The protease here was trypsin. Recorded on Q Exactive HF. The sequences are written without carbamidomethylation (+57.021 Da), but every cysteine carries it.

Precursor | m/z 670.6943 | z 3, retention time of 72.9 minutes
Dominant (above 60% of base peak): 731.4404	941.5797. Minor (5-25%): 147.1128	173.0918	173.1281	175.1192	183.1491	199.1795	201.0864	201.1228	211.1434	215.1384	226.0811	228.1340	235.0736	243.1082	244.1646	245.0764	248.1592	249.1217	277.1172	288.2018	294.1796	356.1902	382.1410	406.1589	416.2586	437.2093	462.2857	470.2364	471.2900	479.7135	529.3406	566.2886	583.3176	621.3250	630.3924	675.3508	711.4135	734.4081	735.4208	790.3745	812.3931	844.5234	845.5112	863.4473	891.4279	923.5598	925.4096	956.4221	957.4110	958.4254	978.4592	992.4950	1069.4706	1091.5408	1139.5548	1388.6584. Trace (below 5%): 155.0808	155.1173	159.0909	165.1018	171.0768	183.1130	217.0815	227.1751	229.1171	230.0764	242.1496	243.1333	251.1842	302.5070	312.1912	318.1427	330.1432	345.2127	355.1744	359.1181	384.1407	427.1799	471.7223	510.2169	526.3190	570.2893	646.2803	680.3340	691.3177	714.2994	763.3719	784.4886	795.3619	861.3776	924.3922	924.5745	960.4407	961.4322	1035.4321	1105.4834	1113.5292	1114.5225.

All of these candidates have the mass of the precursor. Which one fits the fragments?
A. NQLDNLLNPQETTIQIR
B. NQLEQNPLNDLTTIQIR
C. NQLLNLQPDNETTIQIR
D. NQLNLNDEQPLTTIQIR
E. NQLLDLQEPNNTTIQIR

The answer is D, NQLNLNDEQPLTTIQIR.

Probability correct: 99%
Fragment matches: 175.1192 y1, 288.2018 y2, 416.2586 y3, 529.3406 y4, 630.3924 y5, 731.4404 y6, 844.5234 y7, 941.5797 y8, 471.2900 y8++, 243.1082 b2, 356.1902 b3, 470.2364 b4, 583.3176 b5, 812.3931 b7, 1069.4706 b9, 923.5598 y8-H2O, 462.2857 y8-H2O++, 526.3190 y9-H2O++, 226.0811 b2-NH3, 566.2886 b5-NH3, 680.3340 b6-NH3, 795.3619 b7-NH3, 924.3922 b8-NH3, 183.1491 int. PL-CO, 211.1434 int. PL, 215.1384 int. LT, 217.0815 int. DE-CO, 228.1340 int. LN, 230.0764 int. ND, 242.1496 int. QL, 245.0764 int. DE, 294.1796 int. PLT-H2O, 312.1912 int. PLT, 359.1181 int. NDE